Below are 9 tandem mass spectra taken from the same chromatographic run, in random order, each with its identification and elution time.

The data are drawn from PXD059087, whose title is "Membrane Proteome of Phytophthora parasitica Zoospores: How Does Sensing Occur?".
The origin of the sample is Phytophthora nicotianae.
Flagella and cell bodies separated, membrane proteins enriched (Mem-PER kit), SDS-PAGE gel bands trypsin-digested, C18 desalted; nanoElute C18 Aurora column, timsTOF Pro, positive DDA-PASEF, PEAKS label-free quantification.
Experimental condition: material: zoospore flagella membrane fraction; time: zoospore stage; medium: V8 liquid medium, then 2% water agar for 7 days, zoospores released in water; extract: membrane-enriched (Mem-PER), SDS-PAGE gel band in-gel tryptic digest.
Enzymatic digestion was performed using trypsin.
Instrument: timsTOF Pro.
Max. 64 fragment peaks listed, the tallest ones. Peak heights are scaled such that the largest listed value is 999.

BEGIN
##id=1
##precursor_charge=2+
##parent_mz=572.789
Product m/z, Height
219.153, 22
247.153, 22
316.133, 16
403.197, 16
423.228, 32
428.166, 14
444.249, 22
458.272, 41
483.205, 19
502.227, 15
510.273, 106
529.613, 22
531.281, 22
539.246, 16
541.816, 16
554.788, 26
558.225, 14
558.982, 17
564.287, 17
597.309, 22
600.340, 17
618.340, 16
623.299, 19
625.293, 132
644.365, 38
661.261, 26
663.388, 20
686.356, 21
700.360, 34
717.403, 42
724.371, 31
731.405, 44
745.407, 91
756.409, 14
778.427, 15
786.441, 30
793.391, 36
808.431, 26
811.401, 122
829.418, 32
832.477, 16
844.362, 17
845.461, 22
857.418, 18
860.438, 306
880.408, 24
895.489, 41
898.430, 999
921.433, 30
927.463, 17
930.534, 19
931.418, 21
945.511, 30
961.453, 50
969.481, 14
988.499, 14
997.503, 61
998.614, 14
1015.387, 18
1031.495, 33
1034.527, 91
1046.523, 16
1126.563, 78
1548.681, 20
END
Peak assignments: a(2) = 219.153; b(4)-H2O = 403.197; y(3) = 423.228; y(4) = 510.273; parent-NH3++ = 564.287; y(5) = 625.293; y(6) = 724.371; y(7)-H2O = 793.391; y(7) = 811.401; y(8)-H2O = 880.408; y(8) = 898.430; y(9) = 997.503
Call: FVSSVDSTFR (0.99)
Recorded at 20.3 min

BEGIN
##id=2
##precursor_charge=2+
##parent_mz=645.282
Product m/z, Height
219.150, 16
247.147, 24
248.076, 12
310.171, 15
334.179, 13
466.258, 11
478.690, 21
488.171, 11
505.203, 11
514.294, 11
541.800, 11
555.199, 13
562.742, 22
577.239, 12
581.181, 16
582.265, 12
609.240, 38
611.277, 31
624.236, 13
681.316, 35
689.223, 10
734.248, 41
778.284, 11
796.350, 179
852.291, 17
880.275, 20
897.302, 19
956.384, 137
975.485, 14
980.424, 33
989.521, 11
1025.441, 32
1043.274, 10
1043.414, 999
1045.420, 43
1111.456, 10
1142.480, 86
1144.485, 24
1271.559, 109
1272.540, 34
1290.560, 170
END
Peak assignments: a(2) = 219.150; b(2) = 247.147; y(2) = 310.171; b(3) = 334.179; y(8)++ = 478.690; y(10)-H2O++ = 562.742; b(5) = 609.240; y(6) = 681.316; y(7) = 796.350; y(8) = 956.384; y(9) = 1043.414; y(10) = 1142.480
Call: FVSC(cam)DADNAYK (0.99)
Recorded at 11.9 min

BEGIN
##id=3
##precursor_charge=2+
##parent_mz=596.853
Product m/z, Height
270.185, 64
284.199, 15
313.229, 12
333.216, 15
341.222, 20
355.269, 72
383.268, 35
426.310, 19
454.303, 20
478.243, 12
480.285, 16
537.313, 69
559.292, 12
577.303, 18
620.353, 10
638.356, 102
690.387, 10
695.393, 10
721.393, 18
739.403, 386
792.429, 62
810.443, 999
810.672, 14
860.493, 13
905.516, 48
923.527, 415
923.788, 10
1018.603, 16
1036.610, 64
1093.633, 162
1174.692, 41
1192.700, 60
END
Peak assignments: b(3) = 270.185; int(GLI) = 284.199; y(3) = 333.216; b(4) = 383.268; a(5) = 426.310; b(5) = 454.303; y(4) = 480.285; y(6) = 638.356; y(7)-H2O = 721.393; y(7) = 739.403; y(8)-H2O = 792.429; y(8) = 810.443; b(9) = 860.493; y(9)-H2O = 905.516; y(9) = 923.527; y(10)-H2O = 1018.603; y(10) = 1036.610; y(11) = 1093.633; parent = 1192.700
Call: VGLIATTGFVSK (0.99)
Recorded at 29.0 min

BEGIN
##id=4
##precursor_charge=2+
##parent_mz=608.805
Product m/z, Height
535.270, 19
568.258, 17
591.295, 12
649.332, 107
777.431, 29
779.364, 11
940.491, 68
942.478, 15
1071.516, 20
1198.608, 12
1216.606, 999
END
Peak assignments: y(8)++ = 535.270; y(5) = 649.332; y(6) = 777.431; y(7) = 940.491; parent = 1216.606
Call: FEYKPNQYK (0.99)
Recorded at 6.5 min

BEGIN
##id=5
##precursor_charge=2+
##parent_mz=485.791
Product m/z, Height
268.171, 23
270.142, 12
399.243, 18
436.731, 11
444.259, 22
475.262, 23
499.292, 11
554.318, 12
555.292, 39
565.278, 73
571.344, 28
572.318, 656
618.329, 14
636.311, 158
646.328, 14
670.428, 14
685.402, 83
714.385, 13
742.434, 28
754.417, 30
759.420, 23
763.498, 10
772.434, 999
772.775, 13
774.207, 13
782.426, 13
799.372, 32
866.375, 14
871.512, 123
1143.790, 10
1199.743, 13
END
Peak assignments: y(4) = 475.262; y(5)-NH3 = 555.292; y(5) = 572.318; y(6) = 685.402; y(7)-H2O = 754.417; y(7) = 772.434
Call: VVSLPATQR (0.99)
Recorded at 13.6 min

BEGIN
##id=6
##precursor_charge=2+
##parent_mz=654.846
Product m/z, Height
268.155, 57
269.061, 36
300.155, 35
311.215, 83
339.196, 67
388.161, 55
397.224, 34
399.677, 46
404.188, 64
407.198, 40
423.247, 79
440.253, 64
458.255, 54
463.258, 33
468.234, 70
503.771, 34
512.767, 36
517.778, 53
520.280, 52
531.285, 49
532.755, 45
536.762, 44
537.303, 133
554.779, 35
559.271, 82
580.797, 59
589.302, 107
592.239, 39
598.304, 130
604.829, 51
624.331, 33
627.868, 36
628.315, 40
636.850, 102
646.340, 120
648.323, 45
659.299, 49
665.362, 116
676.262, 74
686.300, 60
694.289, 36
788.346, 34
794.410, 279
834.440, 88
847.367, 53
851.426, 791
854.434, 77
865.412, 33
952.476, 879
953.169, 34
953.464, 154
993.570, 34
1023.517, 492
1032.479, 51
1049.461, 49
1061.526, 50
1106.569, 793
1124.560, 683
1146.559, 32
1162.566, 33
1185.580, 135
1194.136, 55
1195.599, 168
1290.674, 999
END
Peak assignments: b(5)-H2O = 440.253; b(5) = 458.255; y(8)-NH3++ = 468.234; y(4)-NH3 = 520.280; y(4) = 537.303; y(11)-H2O++ = 589.302; y(11)++ = 598.304; y(5) = 665.362; y(6) = 794.410; y(7) = 851.426; y(8) = 952.476; y(9) = 1023.517; y(10) = 1124.560; b(11) = 1162.566; y(11) = 1195.599
Call: LATATGEQNYIK (0.99)
Recorded at 14.6 min

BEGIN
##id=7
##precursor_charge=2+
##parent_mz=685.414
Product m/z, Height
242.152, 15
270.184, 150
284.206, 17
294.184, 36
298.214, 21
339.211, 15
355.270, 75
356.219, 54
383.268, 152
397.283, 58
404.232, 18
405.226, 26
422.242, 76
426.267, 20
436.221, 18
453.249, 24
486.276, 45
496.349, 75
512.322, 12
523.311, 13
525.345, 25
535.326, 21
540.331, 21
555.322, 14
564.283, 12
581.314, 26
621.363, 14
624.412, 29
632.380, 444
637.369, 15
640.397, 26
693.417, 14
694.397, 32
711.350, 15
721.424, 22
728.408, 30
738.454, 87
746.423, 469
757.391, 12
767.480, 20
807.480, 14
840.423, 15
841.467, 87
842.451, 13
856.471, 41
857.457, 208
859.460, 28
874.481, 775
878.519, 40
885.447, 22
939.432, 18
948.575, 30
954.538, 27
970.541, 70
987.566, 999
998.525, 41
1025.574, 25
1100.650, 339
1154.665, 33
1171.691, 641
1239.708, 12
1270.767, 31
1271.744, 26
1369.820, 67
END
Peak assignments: int(IQ) = 242.152; b(3) = 270.184; y(2) = 294.184; int(AII) = 298.214; a(4) = 355.270; b(4) = 383.268; int(VAII) = 397.283; y(3)-H2O = 404.232; y(3) = 422.242; int(IQNP) = 453.249; int(PLQF) = 486.276; b(5) = 496.349; y(4) = 535.326; b(6) = 624.412; y(5) = 632.380; b(7)-NH3 = 721.424; b(7) = 738.454; y(6) = 746.423; y(7)-NH3 = 857.457; y(7) = 874.481; y(8)-NH3 = 970.541; y(8) = 987.566; y(9) = 1100.650; y(10)-NH3 = 1154.665; y(10) = 1171.691; y(11) = 1270.767; parent = 1369.820
Call: VVAIIQNPLQFK (0.99)
Recorded at 33.7 min

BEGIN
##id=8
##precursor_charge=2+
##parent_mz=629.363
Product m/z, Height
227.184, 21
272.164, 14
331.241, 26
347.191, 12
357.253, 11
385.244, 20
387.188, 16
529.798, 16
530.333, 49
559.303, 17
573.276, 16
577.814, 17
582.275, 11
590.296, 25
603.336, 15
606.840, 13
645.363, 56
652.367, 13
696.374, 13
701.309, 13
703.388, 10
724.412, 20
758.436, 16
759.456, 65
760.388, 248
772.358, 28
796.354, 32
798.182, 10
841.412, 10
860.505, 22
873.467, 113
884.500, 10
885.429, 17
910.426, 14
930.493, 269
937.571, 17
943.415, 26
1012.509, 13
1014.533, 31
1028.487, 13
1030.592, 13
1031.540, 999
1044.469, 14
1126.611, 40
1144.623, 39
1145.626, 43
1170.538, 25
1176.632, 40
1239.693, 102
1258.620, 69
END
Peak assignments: int(ITG) = 272.164; a(4) = 357.253; b(4) = 385.244; int(TGLD) = 387.188; y(5) = 530.333; y(6) = 645.363; y(7) = 760.388; y(8) = 873.467; y(9) = 930.493; y(10) = 1031.540; y(11)-H2O = 1126.611; y(11) = 1144.623; y(11) iso1 = 1145.626
Call: IITGLDDAQALK (0.99)
Recorded at 26.0 min

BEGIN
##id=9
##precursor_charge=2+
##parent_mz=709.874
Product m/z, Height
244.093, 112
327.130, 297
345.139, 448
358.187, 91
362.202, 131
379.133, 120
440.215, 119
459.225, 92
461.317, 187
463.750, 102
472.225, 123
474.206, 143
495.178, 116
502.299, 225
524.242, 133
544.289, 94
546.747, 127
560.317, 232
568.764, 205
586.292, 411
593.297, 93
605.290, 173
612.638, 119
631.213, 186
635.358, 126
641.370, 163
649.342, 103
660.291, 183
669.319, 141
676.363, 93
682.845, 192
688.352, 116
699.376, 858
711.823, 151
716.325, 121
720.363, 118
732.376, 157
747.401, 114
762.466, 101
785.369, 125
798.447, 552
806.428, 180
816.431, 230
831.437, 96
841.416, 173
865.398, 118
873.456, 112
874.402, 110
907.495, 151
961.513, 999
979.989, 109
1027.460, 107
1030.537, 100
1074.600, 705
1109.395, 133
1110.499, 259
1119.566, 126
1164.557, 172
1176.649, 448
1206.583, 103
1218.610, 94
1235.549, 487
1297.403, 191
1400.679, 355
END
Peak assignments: b(2) = 244.093; b(3)-H2O = 327.130; b(3) = 345.139; b(4)-H2O = 440.215; y(5) = 586.292; y(6) = 699.376; b(6) = 720.363; y(7) = 798.447; y(8) = 961.513; y(9) = 1074.600
Call: NETIYVLPQADR (0.99)
Recorded at 26.3 min